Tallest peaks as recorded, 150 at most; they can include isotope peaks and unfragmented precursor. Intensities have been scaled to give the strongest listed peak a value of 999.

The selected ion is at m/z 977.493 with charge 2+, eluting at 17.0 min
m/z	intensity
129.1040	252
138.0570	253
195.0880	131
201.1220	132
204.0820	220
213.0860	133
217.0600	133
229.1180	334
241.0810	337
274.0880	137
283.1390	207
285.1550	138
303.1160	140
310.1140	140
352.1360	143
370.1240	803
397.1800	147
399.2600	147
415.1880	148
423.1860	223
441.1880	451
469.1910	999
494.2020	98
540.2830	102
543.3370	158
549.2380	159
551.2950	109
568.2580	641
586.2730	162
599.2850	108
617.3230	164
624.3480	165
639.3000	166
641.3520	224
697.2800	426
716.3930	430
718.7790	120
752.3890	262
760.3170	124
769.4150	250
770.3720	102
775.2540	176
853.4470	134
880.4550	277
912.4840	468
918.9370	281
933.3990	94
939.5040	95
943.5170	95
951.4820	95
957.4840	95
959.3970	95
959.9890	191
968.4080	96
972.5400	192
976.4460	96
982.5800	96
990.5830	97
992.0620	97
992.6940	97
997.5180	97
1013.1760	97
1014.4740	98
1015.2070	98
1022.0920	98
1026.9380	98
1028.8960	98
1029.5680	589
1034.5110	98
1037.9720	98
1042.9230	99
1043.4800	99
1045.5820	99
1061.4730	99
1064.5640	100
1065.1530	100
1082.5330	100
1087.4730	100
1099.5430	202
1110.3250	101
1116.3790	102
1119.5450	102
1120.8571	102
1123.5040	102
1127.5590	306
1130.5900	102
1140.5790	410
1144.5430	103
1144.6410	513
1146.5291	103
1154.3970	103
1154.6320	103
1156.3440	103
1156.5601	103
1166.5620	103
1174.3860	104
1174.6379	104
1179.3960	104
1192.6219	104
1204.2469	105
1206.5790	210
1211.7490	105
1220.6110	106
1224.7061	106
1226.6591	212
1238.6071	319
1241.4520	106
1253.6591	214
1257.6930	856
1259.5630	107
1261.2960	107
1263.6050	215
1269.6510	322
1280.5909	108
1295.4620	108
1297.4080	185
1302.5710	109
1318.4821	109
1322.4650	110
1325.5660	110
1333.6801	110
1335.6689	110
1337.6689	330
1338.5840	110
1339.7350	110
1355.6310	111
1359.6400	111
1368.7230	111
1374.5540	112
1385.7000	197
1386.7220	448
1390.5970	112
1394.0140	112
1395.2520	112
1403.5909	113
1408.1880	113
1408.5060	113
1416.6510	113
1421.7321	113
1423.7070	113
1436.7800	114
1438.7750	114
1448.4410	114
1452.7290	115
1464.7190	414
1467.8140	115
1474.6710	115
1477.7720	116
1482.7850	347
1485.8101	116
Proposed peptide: (pyro)-QEEVVEIDGKQVQQKDV
Confidence in the match: almost certain
Other contenders: nothing close
Modified residues: cyclisation to pyroglutamate on the N-terminus | Chemical formula: C83H136N22O32 | Matched intensity: 30% | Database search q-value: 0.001 | Neutral mass: 1952.971 Da
Fragment matches: a2+ 213.0860; b2+ 241.0810; b3+ 370.1240; internal-EIDG 415.1880; b4+ 469.1910; b5+ 568.2580; y5+ 617.3230; b6+ 697.2800; y6+ 716.3930; b16++ 918.9370; y8+ 972.5400; y9+ 1029.5680; y10-NH3+ 1127.5590; b11-H2O+ 1220.6110; b11+ 1238.6071; y11+ 1257.6930; b12+ 1337.6689; y12-H2O+ 1368.7230; y12+ 1386.7220; y13-H2O+ 1467.8140; y13+ 1485.8101

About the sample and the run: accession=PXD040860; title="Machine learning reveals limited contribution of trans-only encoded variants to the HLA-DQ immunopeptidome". The origin of the sample is Homo sapiens. Note that the peptides were measured with no protease digestion. Note that the instrument was TripleTOF 5600.